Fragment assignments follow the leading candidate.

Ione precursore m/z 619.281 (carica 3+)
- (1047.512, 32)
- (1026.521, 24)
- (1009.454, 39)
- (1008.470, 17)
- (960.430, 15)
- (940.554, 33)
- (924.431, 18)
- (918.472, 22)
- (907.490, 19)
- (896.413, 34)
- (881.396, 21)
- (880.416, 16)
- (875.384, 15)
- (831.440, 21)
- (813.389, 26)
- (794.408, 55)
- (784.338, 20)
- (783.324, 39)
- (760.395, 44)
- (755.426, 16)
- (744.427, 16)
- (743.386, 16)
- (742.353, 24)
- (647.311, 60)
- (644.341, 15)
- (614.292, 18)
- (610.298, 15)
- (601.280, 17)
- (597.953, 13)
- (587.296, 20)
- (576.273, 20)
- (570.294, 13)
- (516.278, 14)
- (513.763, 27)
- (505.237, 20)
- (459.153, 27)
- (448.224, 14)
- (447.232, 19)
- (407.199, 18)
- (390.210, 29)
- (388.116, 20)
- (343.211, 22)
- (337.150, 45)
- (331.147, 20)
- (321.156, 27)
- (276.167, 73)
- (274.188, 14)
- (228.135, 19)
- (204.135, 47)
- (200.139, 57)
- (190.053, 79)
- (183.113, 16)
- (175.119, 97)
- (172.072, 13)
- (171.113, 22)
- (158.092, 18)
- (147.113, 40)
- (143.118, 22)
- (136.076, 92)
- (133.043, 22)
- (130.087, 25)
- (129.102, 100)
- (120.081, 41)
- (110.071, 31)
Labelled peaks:
ion	m/z
y1	175.119
y4	390.210
y5	505.237
y7	783.324
y8	896.413
b5	614.292
b6	742.353
b7	813.389
b7(2+)	407.199
b8	960.430
y1-17	158.092
y14-18(2+)	784.338
p-64(3+)	597.953
Y immonium	136.076
ID: NRDEVQAM[Oxidation]IYDDGASR
Reliability: 99%
PTMs: oxidation on M8
Elemental formula: C74H118N24O30S
Calculated mass: 1854.8166 Da
Explained intensity: 24%
Backbone bonds with an ion: 8 of 15
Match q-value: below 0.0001
Protein's organism: Homo sapiens
Neutral mass: 1854.821 Da

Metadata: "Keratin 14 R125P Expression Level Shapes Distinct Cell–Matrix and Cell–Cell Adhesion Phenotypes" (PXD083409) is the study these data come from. Source species: Homo sapiens. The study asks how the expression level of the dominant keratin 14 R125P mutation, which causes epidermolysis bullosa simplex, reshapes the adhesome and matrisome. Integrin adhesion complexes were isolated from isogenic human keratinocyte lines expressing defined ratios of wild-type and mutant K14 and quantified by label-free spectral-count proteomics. Experimental condition: material: integrin adhesion complexes from keratinocytes; time: 72 h culture; extract: DTBP-crosslinked integrin adhesion complex isolation, in-gel trypsin digestion. The digesting enzyme was trypsin. Instrument for these spectra: Q Exactive HF.